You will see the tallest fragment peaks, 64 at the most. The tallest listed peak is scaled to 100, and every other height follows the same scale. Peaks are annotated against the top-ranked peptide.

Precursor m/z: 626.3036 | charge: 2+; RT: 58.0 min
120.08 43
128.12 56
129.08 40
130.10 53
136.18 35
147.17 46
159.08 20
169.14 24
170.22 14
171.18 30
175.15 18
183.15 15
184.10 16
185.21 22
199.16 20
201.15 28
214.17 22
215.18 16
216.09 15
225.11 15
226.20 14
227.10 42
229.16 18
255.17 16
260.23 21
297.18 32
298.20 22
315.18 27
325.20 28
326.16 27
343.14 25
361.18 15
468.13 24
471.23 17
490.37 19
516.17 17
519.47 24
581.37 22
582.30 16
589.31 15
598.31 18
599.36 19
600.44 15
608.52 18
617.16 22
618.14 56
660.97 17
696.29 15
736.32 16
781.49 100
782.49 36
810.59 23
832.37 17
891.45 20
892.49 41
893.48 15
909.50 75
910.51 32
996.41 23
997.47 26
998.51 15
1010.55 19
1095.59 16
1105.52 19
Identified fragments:
147.17 → y1
260.23 → y2
361.18 → y3
490.37 → y4
781.49 → y6
909.50 → y7
1095.59 → y8
343.14 → b2
471.23 → b3
1105.52 → b8
130.10 → y1-NH3
892.49 → y7-NH3
325.20 → b2-H2O
315.18 → a2
891.45 → b6 or y7-H2O
136.18 → Imm-Y
159.08 → Imm-W
782.49 → y6 iso1
893.48 → y7-NH3 iso1
910.51 → y7 iso1
Putative peptide: (+42.01)-NWQYQETIK, probability 75%

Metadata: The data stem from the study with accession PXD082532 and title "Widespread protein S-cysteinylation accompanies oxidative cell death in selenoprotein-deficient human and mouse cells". Organisms in this study: Homo sapiens and Mus musculus. Experimental condition: extract: in-gel tryptic digest. Peptides were generated by digestion with trypsin. Spectra from Orbitrap Fusion Lumos, fragmentation method HCD. Fragment masses are of low resolution, good to about 0.5 m/z.